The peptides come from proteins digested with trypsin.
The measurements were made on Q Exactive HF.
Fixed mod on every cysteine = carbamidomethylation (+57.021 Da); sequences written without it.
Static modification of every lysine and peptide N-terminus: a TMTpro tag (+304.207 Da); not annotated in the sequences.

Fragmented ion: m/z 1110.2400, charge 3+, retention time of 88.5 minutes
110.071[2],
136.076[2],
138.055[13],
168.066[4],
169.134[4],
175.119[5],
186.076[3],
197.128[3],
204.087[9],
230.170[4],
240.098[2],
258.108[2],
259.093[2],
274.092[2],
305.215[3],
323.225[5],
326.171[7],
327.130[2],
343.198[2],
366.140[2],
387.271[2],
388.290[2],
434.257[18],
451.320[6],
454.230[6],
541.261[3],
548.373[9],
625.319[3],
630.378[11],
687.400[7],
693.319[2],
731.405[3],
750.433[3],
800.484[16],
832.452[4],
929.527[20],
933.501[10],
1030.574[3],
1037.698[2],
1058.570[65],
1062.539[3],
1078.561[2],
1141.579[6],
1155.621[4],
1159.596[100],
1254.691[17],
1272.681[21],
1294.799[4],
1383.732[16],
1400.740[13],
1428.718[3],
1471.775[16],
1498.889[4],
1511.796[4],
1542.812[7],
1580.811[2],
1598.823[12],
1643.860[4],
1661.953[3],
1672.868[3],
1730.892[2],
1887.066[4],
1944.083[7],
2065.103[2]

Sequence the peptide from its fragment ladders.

The 3+ precursor at m/z 1110.2400 corresponds to a neutral mass of 3327.698 Da.

Reading the y ions from the C-terminus, with water plus a proton (19.018) as the start:
y1 175.119: +156.101 = R
y3 387.271: +212.152 = a gap, perhaps L/I + V
y(n) 731.405: +344.134 = a gap that this step does not resolve
y(n) 832.452: +101.047 = T
y(n) 933.501: +101.049 = T
y(n) 1062.539: +129.038 = E
y(n) 1159.596: +97.057 = P
y(n) 1272.681: +113.085 = L/I
y(n) 1400.740: +128.059 = Q
y(n) 1471.775: +71.035 = A
y(n) 1542.812: +71.037 = A
y(n) 1643.860: +101.048 = T
y(n) 1730.892: +87.032 = S
Intact peptide (MH+) less the final y ion: 1597.81 = a gap that this step does not resolve

In the b series, reading runs from the N-terminus and begins at a proton (1.007):
b1 434.257: +433.250 = E with the terminal +304.21
b3 630.378: +196.121 = a gap, perhaps P + V
b4 687.400: +57.022 = G
b5 800.484: +113.084 = L/I
b6 929.527: +129.043 = E
b7 1058.570: +129.043 = E
b8 1155.621: +97.051 = P
b9 1254.691: +99.070 = V
b10 1383.732: +129.041 = E
b11 1511.796: +128.064 = Q
b12 1598.823: +87.027 = S

The steps fix E(196.121 Da)GLEEPVEQSSTAAQLPETT(344.134 Da)(212.152 Da)R, where a mass stands for residues that they leave open. L is written for L/I.

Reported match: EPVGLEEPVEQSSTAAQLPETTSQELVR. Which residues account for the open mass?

196.121 Da is PV, whose residues add up to 196.121.
344.134 Da is SQE, whose residues add up to 344.133.
212.152 Da is LV, whose residues add up to 212.152.
Total: 3327.701 Da calculated, 3327.698 Da from the precursor.

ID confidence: 0.99
Peaks accounted for: 175.119 = y1; 387.271 = y3; 731.405 = y6; 832.452 = y7; 933.501 = y8; 1062.539 = y9; 1159.596 = y10; 1272.681 = y11; 1400.740 = y12; 1471.775 = y13; 1542.812 = y14; 1643.860 = y15; 1730.892 = y16; 434.257 = b1; 630.378 = b3; 687.400 = b4; 800.484 = b5; 929.527 = b6; 1058.570 = b7; 1155.621 = b8; 1254.691 = b9; 1383.732 = b10; 1511.796 = b11; 1598.823 = b12; 1141.579 = y10-H2O; 1580.811 = b12-H2O; 1030.574 = a7; 169.134 = int PV-CO; 197.128 = int PV; 240.098 = int EQ-H2O; 258.108 = int EQ; 259.093 = int EE; 326.171 = int EPV; 454.230 = int PVEQ; 541.261 = int PVEQS; 625.319 = int PVGLEE; 305.215 = cleaved tag